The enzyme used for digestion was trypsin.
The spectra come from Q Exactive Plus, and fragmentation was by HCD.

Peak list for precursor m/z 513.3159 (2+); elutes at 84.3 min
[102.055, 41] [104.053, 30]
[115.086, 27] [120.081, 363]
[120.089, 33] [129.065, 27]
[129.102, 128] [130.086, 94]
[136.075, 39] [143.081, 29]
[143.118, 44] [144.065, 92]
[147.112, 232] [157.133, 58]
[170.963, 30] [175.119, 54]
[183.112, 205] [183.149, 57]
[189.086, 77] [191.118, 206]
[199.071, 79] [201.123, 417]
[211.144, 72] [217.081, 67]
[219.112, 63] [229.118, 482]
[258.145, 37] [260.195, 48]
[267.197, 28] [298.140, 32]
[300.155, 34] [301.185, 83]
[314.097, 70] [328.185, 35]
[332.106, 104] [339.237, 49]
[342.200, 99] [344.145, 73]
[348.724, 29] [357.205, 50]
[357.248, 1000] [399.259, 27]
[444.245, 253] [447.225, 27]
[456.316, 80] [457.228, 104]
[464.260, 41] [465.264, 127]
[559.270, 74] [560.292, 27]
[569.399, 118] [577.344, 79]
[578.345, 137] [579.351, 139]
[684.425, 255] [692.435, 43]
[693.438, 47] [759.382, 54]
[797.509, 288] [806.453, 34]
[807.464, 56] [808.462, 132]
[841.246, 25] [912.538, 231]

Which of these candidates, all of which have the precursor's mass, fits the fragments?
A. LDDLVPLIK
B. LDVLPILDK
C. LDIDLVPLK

The answer is C.

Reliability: very strong, 99%
Ions assigned: y1-18 (129.102), y1-17 (130.086), y1 (147.112), internal-PL-28 (183.149), a2 (201.123), internal-PL (211.144), b2 (229.118), y2 (260.195), internal-DLV (328.185), y3-18 (339.237), b3 (342.200), internal-DID (344.145), y3 (357.248), y7^2+ (399.259), y4 (456.316), b4 (457.228), y5 (569.399), y6 (684.425), y7 (797.509), y8 (912.538)